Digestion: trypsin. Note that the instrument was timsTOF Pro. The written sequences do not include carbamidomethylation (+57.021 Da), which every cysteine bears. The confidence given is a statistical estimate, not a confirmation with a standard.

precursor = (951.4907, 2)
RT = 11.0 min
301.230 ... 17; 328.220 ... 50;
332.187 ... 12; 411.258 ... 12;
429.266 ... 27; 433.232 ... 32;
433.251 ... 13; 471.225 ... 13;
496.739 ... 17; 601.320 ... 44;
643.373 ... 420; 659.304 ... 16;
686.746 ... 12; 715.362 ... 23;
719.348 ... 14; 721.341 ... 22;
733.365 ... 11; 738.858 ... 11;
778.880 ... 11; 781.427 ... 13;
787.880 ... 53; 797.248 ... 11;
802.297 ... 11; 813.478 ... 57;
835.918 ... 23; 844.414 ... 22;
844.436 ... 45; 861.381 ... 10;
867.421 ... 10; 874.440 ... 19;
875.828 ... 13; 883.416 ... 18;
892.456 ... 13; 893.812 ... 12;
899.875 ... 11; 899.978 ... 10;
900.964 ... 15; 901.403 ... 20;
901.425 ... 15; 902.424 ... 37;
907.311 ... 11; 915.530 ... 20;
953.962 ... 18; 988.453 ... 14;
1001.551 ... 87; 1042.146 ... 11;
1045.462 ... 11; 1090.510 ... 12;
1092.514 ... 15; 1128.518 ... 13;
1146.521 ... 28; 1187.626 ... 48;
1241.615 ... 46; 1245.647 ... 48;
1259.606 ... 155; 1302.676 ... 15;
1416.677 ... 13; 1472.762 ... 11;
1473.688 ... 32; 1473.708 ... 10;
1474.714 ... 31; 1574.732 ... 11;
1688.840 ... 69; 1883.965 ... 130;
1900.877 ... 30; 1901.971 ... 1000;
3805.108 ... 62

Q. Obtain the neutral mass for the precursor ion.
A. 1900.967 Da = 2 × (m/z − 1.00728).

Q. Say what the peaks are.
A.
- b3, 328.220
- y3, 332.187
- b4-H2O, 411.258
- b4, 429.266
- y4, 433.232
- b6, 601.320
- y6, 643.373
- b8, 715.362
- y17-H2O^2+, 778.880
- y17^2+, 787.880
- y8, 813.478
- y18-NH3^2+, 835.918
- y18^2+, 844.436
- b10-H2O, 883.416
- y19-NH3^2+, 892.456
- y19^2+, 900.964
- b10, 901.425
- b11, 988.453
- y10, 1001.551
- b13-H2O, 1128.518
- b13, 1146.521
- y12, 1187.626
- b14-H2O, 1241.615
- b14, 1259.606
- y15, 1416.677
- y16, 1473.708
- y17, 1574.732
- precursor, 1901.971

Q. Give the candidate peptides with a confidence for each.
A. TLLTGDGGGESTGLPLTQGK (99%)